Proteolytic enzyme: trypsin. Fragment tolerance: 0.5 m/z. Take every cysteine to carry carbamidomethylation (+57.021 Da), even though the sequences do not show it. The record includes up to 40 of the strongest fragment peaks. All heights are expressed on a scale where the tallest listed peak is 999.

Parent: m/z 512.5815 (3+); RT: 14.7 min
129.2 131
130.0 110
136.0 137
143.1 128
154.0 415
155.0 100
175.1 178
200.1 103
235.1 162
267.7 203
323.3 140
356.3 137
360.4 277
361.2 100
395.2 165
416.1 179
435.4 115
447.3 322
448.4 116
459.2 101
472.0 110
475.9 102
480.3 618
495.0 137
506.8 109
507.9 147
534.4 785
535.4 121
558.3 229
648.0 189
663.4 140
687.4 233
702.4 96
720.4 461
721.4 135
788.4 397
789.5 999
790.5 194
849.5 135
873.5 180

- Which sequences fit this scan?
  {"KLNSDEEGESSGKR": "99%"}

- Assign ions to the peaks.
  175.1 y1; 360.4 y3; 447.3 y4; 534.4 y5; 267.7 y5(2+); 663.4 y6; 720.4 y7; 849.5 y8; 648.0 y12(2+); 356.3 b3; 558.3 b5; 687.4 b6; 873.5 b8; 702.4 y7-H2O; 506.8 precursor-H2O(3+); 448.4 y4 13C; 535.4 y5 13C; 721.4 y7 13C

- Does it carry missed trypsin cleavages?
  2 left uncut: after K1 and K13.

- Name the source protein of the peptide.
  RNA polymerase-associated protein LEO1 (Leo1, Q5XJE5), residues 628 to 641.

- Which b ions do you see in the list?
  b3, b5, b6 and b8.